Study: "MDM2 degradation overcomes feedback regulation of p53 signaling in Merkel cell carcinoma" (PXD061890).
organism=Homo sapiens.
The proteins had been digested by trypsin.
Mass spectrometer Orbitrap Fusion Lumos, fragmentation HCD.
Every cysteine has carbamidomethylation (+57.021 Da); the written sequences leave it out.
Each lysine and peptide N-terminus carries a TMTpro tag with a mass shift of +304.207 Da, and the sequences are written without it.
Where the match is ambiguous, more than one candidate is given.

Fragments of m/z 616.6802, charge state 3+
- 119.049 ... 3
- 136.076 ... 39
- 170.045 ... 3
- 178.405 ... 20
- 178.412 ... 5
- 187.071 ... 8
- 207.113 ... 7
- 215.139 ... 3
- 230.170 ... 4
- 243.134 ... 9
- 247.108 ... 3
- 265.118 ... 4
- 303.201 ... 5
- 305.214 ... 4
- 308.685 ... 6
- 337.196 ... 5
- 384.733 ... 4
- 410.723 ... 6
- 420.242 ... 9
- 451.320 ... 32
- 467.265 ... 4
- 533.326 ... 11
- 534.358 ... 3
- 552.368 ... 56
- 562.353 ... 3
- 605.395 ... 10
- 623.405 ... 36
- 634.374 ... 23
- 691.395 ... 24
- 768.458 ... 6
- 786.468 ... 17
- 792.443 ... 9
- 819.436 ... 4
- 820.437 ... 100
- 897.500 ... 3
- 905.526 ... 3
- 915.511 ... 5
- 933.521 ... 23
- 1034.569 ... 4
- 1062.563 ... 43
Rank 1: DLTGELEYATK
Probability: 99%
Calculated monoisotopic mass: 1847.0173 Da; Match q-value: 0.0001; Protein: PITH domain-containing protein 1 (PITHD1, Q9GZP4); Residues: 132-142; Organism: Homo sapiens; Stretches of unproven order: none
Peak assignments: 451.320 -> y1, 552.368 -> y2, 623.405 -> y3, 786.468 -> y4, 915.511 -> y5, 420.242 -> b1, 533.326 -> b2, 634.374 -> b3, 691.395 -> b4, 820.437 -> b5, 933.521 -> b6, 1062.563 -> b7, 534.358 -> y2-H2O, 605.395 -> y3-H2O, 303.201 -> y3-H2O^2, 768.458 -> y4-H2O, 384.733 -> y4-H2O^2, 897.500 -> y5-H2O, 792.443 -> a5, 905.526 -> a6, 1034.569 -> a7, 187.071 -> int(GE), 215.139 -> int(LT), 243.134 -> int(EL), 136.076 -> immonium Y, 305.214 -> cleaved tag